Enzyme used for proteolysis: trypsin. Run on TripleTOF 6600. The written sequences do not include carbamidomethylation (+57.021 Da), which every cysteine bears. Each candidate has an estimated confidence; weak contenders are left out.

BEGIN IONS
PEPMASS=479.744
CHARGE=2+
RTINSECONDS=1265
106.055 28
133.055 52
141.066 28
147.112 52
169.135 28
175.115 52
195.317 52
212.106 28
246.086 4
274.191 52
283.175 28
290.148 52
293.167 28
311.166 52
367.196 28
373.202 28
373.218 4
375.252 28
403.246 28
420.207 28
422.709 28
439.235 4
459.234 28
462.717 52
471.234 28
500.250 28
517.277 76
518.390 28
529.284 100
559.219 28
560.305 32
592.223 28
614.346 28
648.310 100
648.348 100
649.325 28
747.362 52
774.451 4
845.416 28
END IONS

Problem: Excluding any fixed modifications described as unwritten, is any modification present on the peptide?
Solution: No modifications to list.

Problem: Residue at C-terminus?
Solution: Arginine, symbol R.

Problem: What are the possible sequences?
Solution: NPVMNEVR
Match confidence: very strong
Other contenders: nothing close

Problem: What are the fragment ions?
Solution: [(175.115, "y1"), (212.106, "b2"), (274.191, "y2"), (283.175, "a3"), (293.167, "b3-H2O"), (311.166, "b3"), (403.246, "y3"), (422.709, "y7++"), (471.234, "precursor-NH3++"), (500.250, "y4-NH3"), (517.277, "y4"), (648.310, "y5"), (747.362, "y6")]